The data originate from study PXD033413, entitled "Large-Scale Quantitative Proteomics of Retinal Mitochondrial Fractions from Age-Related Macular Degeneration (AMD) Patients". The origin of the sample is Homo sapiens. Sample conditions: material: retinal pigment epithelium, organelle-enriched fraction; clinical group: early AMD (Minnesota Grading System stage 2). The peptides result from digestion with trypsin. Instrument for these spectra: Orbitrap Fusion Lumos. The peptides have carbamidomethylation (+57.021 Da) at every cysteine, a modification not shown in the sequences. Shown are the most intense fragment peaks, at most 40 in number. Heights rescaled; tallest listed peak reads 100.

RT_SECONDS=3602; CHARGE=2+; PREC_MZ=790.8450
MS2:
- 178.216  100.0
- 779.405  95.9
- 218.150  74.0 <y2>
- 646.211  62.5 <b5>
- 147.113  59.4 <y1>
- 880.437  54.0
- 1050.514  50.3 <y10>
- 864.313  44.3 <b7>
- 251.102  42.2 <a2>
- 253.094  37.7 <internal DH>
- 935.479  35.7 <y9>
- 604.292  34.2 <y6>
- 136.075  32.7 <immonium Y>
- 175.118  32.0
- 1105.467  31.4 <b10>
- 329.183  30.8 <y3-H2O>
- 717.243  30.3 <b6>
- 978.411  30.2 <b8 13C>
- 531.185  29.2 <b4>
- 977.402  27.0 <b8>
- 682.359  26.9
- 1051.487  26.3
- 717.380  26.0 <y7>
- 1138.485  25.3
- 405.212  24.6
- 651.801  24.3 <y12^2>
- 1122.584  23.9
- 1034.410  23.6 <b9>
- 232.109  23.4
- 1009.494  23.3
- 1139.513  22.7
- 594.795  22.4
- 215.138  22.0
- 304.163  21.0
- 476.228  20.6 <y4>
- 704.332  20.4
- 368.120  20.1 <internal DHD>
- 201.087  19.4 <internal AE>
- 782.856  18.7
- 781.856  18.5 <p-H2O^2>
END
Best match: DYDHDAFLGAEEAK
Certainty: 0.99
PTMs: none
Monoisotopic mass: 1579.6791 Da
Cleavages seen: 10 of 13
From protein: Calumenin (CALU, O43852)
Position in protein: 46-59
Specificity: one end was not made by the enzyme